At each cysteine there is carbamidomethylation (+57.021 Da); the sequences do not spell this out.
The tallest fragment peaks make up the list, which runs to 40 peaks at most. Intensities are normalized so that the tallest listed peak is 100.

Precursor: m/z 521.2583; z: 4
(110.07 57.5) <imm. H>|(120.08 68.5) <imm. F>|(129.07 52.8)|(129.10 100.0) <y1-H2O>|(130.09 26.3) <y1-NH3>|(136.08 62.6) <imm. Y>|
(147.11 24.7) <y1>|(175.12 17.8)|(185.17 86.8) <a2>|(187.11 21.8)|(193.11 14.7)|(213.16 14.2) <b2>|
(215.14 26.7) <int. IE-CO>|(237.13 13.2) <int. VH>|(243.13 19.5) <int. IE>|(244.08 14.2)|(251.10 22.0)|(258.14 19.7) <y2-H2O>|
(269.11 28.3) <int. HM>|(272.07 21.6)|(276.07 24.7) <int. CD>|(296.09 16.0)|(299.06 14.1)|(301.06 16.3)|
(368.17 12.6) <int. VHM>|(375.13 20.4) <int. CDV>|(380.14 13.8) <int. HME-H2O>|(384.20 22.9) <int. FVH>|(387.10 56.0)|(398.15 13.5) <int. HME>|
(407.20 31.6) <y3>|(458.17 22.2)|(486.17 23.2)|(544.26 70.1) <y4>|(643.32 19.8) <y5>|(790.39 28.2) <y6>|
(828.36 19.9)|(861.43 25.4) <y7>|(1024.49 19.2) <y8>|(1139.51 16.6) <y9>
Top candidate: VIECDVVKDYAFVHMEK
Estimated confidence: 0.99
Mods: only the fixed ones
Elemental formula: C93H144N22O28S2
Precursor mass error: +3.8 ppm
Share of listed intensity explained: 72%
Bond coverage: 9 of 16
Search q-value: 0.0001
Precursor neutral mass: 2081.004 Da
Order taken from the database: V1-I2, E3-K8, M15-E16

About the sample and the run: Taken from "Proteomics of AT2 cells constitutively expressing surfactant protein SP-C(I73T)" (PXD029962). Source organism: Mus musculus. Sample details: strain: C57BL/6J; material: isolated lung alveolar type 2 cells; genotype: Sftpc I73T knock-in (I73T/CreERT). Proteolysis was carried out with trypsin. Measured on Q Exactive HF (HCD).